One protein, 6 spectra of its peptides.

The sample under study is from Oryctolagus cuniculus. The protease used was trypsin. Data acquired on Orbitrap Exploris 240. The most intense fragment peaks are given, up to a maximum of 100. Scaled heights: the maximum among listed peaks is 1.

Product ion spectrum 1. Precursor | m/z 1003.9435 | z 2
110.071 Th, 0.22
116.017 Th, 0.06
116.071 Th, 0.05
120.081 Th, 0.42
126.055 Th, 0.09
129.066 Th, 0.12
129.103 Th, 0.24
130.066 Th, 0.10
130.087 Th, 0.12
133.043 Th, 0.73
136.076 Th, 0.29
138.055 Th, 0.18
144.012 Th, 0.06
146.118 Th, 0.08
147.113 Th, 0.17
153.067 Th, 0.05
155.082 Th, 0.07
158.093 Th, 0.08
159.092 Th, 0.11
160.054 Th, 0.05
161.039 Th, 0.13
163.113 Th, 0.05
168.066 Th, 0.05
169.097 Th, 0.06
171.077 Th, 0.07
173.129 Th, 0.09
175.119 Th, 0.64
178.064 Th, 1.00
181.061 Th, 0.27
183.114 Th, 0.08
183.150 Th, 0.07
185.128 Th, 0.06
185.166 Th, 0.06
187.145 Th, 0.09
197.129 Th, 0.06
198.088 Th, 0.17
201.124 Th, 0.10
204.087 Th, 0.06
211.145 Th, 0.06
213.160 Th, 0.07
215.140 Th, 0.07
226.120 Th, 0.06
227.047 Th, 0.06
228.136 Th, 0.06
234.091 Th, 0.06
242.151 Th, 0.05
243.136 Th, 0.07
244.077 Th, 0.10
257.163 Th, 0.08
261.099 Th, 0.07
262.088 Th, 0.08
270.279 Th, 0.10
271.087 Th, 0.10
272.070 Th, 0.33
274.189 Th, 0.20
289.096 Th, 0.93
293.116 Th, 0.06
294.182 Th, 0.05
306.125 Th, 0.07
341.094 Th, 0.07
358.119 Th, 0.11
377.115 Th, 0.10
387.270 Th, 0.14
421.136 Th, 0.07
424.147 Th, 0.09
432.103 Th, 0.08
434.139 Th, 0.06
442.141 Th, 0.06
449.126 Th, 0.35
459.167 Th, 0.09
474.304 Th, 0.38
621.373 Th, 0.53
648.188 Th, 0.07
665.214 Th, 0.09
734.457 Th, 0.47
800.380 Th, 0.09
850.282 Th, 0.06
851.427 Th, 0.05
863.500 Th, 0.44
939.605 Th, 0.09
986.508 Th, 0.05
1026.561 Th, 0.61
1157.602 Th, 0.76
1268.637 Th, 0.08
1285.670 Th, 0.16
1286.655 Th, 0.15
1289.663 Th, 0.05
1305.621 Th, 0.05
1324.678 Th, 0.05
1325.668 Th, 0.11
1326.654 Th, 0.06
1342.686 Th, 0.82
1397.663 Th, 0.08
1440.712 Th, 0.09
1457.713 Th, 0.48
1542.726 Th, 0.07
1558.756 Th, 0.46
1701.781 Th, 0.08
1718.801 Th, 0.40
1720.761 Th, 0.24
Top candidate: C[+57.0215]QC[+57.0215]TDGQMYEIFSIVR
How sure: 99%
What each peak is:
175.119	y1
274.189	y2
387.270	y3
474.304	y4
621.373	y5
734.457	y6
863.500	y7
1026.561	y8
1157.602	y9
1285.670	y10
1342.686	y11
1457.713	y12
1558.756	y13
1718.801	y14
289.096	b2
449.126	b3
850.282	b7
158.093	y1-17
257.163	y2-17
1268.637	y10-17
1324.678	y11-18
1325.668	y11-17
271.087	b2-18
272.070	b2-17
432.103	b3-17
133.043	a1
261.099	a2
421.136	a3
173.129	SI-28 internal
183.114	SI-18 internal
185.166	IV-28 internal
201.124	SI internal
213.160	IV internal
215.140	EI-28 internal
234.091	C[+57.0215]T-28 internal
243.136	EI internal
244.077	C[+57.0215]T-18 internal
262.088	C[+57.0215]T internal
293.116	YE internal
377.115	C[+57.0215]TD internal
120.081	immonium F
136.076	immonium Y

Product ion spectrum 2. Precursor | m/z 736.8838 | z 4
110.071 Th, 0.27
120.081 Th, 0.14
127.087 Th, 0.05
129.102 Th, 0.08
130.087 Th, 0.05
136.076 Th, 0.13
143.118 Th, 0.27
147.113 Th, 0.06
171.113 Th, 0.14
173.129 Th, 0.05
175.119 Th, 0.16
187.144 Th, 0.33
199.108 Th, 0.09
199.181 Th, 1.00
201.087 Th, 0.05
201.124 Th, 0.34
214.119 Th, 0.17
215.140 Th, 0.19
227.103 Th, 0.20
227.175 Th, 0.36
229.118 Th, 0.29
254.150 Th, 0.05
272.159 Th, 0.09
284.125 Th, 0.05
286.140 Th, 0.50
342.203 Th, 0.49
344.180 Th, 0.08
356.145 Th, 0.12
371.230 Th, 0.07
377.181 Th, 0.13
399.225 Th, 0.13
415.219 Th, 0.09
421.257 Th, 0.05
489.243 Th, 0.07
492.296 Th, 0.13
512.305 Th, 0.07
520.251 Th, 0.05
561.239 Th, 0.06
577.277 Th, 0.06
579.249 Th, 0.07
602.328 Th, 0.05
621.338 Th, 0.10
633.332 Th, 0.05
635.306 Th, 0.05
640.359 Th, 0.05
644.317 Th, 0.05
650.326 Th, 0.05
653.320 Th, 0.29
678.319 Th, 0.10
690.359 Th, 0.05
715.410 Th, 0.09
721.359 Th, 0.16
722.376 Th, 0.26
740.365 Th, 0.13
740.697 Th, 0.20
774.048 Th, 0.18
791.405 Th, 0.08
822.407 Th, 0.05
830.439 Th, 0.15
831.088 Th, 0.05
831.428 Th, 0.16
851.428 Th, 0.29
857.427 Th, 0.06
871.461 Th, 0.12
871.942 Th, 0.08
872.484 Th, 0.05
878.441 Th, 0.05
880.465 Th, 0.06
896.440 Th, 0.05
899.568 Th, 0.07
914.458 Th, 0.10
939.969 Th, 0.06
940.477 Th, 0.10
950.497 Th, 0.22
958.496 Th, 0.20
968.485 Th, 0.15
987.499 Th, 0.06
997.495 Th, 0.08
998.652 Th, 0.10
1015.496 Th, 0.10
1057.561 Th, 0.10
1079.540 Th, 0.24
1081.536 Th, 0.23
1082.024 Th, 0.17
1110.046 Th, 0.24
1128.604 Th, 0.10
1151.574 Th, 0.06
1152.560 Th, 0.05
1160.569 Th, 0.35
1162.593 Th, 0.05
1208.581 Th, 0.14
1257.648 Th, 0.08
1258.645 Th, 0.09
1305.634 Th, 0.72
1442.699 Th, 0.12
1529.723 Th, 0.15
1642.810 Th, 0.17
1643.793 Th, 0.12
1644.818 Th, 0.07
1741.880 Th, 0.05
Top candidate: LLDLGITGPEGHVLSHPEEVETEAVFR
How sure: 99%
What each peak is:
175.119	y1
421.257	y3
492.296	y4
621.338	y5
722.376	y6
851.428	y7
950.497	y8
1079.540	y9
1208.581	y10
1305.634	y11
653.320	y11^2
1442.699	y12
1529.723	y13
1642.810	y14
1741.880	y15
939.969	y16^2
968.485	y17^2
1081.536	y19^2
721.359	y19^3
1110.046	y20^2
740.365	y20^3
1160.569	y21^2
774.048	y21^3
227.175	b2
342.203	b3
512.305	b5
602.328	b12^2
1162.593	b22^2
644.317	y11-18^2
1151.574	y21-18^2
199.181	a2
143.118	LG-28 internal
171.113	LG internal
173.129	LS-28 internal
187.144	IT-28 internal
199.108	PE-28 internal
201.087	EA internal
201.124	LS internal
215.140	IT internal
227.103	PE internal
229.118	LD internal
254.150	GIT-18 internal
272.159	GIT internal
284.125	GPE internal
286.140	DLG internal
356.145	PEE internal
399.225	LDLG internal
520.251	PEGHV internal
110.071	immonium H
120.081	immonium F
740.697	y20^3 13C
940.477	y16^2 13C

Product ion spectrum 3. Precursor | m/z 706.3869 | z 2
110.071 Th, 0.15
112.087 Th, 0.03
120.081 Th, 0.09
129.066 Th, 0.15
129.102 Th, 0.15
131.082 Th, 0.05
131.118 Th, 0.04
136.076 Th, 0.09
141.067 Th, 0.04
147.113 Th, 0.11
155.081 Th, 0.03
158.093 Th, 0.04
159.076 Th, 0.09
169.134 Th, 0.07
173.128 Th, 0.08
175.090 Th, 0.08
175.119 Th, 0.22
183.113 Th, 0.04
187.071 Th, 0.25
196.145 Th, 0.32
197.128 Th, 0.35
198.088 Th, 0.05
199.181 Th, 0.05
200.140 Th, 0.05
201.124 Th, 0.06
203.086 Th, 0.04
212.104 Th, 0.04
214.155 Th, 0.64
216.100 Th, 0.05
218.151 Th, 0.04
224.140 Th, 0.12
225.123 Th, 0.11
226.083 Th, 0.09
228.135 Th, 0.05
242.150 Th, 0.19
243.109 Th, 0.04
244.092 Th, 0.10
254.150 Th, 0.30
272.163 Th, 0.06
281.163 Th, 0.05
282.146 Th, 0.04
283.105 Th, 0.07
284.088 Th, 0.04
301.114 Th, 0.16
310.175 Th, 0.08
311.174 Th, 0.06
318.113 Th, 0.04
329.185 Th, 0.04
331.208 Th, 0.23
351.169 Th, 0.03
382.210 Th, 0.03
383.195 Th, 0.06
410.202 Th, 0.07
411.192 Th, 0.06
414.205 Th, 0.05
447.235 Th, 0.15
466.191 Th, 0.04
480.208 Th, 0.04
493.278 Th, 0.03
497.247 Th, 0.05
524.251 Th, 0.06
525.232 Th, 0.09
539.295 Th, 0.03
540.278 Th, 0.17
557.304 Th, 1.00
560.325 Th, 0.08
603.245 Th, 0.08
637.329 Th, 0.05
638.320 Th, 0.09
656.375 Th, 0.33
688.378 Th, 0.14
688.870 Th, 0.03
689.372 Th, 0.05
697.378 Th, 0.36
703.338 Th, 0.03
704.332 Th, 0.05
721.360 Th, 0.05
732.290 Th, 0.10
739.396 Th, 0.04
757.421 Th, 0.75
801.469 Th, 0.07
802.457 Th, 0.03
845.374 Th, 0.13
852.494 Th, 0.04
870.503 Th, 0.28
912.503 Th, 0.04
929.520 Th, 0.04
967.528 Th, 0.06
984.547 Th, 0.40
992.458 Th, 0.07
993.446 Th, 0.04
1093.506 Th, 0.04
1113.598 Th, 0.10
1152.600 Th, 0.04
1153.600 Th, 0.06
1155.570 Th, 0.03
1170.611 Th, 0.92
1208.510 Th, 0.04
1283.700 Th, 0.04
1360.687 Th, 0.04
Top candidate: QIGENLTVPEGVR
How sure: 90%
What each peak is:
175.119	y1
331.208	y3
557.304	y5
656.375	y6
757.421	y7
870.503	y8
984.547	y9
1113.598	y10
1170.611	y11
1283.700	y12
242.150	b2
158.093	y1-17
539.295	y5-18
540.278	y5-17
852.494	y8-18
967.528	y9-17
1152.600	y11-18
224.140	b2-18
225.123	b2-17
281.163	b3-18
282.146	b3-17
410.202	b4-18
411.192	b4-17
524.251	b5-18
525.232	b5-17
637.329	b6-18
638.320	b6-17
214.155	a2
697.378	prec-18^2
169.134	VP-28 internal
173.128	TV-28 internal
183.113	TV-18 internal
187.071	GE internal
197.128	VP internal
200.140	NL-28 internal
201.124	TV internal
216.100	EN-28 internal
226.083	EN-18 internal
228.135	NL internal
244.092	EN internal
283.105	GEN-18 internal
301.114	GEN internal
311.174	NLT-18 internal
329.185	NLT internal
383.195	VPEG internal
112.087	immonium R-17
Probably co-isolated: ASLLQNESTNEQLQIHYK, charge 3, m/z 706.03; its peaks: y1 147.113, b2 159.076, y2 310.175, y3 447.235, y5 688.378, y7 929.520, y11 1360.687

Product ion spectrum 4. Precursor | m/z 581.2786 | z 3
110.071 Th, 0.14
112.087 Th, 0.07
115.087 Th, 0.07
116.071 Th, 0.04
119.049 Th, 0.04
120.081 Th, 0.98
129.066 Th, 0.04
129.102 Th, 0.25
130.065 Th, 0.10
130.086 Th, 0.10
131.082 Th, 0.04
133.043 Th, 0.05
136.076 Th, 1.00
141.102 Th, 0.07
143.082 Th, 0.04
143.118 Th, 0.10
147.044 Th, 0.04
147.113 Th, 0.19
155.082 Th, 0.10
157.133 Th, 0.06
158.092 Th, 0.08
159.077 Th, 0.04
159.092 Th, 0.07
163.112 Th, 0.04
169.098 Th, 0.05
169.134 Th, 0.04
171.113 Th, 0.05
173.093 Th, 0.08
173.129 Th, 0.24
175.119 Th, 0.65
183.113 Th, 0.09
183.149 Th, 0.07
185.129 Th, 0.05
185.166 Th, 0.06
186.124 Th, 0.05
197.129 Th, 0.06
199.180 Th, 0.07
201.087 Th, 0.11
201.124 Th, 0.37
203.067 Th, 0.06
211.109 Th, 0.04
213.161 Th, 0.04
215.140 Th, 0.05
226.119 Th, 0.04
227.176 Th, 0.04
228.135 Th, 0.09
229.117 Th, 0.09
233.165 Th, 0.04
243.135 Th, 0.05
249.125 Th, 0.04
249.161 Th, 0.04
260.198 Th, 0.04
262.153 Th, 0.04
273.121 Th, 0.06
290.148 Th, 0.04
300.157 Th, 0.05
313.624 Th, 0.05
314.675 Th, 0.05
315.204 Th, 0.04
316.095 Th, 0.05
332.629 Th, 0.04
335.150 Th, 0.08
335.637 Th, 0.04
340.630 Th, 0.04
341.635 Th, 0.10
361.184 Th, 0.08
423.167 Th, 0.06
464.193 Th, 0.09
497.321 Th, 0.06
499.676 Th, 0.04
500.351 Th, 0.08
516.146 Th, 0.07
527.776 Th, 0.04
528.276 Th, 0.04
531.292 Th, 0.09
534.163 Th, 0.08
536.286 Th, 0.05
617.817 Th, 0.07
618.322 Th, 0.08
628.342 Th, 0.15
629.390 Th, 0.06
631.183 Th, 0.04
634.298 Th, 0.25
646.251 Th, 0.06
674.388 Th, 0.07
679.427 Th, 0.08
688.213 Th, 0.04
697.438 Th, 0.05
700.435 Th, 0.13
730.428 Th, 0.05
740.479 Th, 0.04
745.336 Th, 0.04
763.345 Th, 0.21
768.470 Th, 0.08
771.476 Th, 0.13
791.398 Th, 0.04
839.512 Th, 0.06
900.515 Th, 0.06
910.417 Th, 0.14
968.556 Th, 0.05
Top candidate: LNVEYNVFEGLEC[+57.0215]R
How sure: 99%
What each peak is:
175.119	y1
335.150	y2
464.193	y3
634.298	y5
763.345	y6
910.417	y7
228.135	b2
158.092	y1-17
745.336	y6-18
211.109	b2-17
300.157	EGL internal
112.087	immonium R-17
120.081	immonium F
133.043	immonium C(cam)
136.076	immonium Y

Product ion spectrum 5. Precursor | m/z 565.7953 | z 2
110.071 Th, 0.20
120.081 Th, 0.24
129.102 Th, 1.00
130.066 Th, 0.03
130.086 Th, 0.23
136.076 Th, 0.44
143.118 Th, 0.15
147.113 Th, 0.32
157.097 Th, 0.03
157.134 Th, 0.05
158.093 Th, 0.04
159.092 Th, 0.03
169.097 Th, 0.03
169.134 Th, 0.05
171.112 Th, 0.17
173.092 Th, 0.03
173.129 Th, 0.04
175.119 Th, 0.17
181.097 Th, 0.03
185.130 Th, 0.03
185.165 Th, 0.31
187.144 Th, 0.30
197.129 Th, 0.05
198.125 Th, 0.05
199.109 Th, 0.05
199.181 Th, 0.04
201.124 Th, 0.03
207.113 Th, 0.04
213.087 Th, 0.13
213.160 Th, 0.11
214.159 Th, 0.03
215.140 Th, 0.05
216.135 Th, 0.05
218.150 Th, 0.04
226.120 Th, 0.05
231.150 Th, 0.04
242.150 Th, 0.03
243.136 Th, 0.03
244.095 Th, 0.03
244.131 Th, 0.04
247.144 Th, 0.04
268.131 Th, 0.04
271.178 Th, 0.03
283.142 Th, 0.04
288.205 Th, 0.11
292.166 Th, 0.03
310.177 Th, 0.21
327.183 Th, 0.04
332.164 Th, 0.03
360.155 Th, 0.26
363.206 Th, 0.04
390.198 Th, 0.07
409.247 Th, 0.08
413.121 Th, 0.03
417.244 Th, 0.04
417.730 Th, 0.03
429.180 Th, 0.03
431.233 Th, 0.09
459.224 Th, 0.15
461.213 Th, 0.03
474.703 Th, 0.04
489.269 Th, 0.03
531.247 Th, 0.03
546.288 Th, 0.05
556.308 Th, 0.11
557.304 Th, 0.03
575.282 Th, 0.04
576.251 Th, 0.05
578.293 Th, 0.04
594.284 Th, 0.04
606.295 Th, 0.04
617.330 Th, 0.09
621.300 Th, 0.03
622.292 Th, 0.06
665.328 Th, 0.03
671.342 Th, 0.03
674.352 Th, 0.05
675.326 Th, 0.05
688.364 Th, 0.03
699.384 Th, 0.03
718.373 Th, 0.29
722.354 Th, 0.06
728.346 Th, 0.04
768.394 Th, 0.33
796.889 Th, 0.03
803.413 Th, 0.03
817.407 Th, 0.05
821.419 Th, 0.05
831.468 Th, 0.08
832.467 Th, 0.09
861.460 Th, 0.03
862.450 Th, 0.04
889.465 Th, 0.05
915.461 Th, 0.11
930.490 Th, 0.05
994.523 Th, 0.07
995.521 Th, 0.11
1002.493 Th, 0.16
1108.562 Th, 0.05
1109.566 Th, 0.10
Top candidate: KSFPDFVYK
How sure: 99%
What each peak is:
147.113	y1
310.177	y2
409.247	y3
556.308	y4
671.342	y5
768.394	y6
915.461	y7
1002.493	y8
216.135	b2
363.206	b3
575.282	b5
722.354	b6
821.419	b7
129.102	y1-18
130.086	y1-17
292.166	y2-18
198.125	b2-18
199.109	b2-17
803.413	b7-18
332.164	SFP internal
360.155	FPD internal
459.224	PDFV internal
622.292	PDFVY internal
120.081	immonium F
136.076	immonium Y
Probably co-isolated: VLAGDKNYITAEELR, charge 3, m/z 564.64; its peaks: y1 175.119, b2 213.160, y2 288.205, y3 417.244, y4 546.288, y5 617.330, y6 718.373, y8 994.523, y9 1108.562

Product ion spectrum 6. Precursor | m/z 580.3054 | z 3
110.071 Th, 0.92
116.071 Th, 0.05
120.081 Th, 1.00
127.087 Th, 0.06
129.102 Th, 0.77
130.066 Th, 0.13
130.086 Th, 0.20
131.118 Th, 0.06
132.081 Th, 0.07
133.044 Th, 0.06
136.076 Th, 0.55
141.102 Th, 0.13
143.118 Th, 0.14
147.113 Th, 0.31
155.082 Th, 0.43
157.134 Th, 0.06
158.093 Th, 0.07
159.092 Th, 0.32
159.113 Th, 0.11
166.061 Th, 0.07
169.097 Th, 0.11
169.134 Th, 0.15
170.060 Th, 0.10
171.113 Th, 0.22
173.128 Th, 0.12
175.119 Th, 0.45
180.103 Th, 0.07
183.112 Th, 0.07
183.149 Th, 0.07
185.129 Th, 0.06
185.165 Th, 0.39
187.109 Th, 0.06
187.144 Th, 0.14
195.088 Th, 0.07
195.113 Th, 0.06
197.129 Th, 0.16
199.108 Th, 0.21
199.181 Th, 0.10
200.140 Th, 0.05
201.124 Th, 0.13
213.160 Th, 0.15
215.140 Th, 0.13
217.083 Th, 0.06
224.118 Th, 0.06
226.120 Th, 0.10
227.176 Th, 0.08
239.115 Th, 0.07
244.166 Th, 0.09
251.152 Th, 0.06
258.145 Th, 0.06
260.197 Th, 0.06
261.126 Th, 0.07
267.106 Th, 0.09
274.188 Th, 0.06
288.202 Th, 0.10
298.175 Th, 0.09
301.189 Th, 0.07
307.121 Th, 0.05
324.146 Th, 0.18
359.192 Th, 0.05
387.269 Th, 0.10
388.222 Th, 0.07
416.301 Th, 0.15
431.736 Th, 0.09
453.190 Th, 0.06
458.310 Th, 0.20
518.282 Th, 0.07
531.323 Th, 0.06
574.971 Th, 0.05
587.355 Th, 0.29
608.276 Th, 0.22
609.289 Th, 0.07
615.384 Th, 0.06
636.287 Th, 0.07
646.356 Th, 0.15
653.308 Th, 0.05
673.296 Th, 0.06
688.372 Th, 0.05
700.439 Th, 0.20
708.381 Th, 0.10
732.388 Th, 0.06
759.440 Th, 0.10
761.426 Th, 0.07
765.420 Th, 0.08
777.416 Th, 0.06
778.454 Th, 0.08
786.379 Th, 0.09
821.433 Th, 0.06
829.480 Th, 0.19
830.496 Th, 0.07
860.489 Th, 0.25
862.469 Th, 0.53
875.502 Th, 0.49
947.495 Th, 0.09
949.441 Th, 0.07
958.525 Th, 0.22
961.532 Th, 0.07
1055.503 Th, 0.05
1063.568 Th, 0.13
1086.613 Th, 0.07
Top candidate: WHESIKEELEALVR
How sure: 90%
What each peak is:
175.119	y1
274.188	y2
387.269	y3
458.310	y4
587.355	y5
700.439	y6
829.480	y7
958.525	y8
1086.613	y9
518.282	y13^3
324.146	b2
453.190	b3
653.308	b5
158.093	y1-17
110.071	immonium H
159.092	immonium W

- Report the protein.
  Dihydropyrimidinase like 4 (DPYSL4, G1TQI2).

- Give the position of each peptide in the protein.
  QIGENLTVPEGVR (31-43), WHESIKEELEALVR (131-144), CQCTDGQMYEIFSIVR (161-176), LLDLGITGPEGHVLSHPEEVETEAVFR (199-225), LNVEYNVFEGLECR (413-426), KSFPDFVYK (458-466).

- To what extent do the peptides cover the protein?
  Coverage 17% (93/558 residues).